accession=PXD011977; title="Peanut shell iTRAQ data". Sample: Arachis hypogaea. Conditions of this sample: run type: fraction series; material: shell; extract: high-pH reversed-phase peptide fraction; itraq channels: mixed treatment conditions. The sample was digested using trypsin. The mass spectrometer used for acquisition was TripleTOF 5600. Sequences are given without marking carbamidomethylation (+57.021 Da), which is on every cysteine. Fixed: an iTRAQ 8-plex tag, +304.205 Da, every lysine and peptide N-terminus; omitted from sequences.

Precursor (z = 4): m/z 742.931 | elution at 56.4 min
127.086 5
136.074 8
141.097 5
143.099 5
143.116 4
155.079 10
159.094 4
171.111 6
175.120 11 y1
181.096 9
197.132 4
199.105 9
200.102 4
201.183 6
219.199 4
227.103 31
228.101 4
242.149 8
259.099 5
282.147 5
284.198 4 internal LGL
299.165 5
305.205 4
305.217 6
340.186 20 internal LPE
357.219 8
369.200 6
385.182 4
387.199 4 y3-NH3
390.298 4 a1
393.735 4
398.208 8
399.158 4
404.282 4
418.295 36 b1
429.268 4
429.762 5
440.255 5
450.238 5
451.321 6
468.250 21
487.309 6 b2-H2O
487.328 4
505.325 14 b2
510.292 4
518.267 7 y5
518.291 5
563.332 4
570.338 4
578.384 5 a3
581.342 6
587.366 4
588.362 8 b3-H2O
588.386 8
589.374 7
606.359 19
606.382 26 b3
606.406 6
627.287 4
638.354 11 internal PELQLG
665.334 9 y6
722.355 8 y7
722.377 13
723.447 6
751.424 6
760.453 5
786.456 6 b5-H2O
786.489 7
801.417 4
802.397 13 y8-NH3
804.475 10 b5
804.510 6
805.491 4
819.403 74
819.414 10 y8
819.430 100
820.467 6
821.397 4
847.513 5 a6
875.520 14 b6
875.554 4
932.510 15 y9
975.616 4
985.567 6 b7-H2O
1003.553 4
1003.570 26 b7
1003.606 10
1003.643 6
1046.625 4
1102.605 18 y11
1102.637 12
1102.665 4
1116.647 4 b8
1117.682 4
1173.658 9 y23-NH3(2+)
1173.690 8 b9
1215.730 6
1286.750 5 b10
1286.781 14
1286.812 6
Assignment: LSTPTAQLGLPELQLGIIPGFGGTQR (0.50); else LSTPTAQLGLPELQLGLIPGFGGTQR (0.50)
I/L variants: identical fragment masses.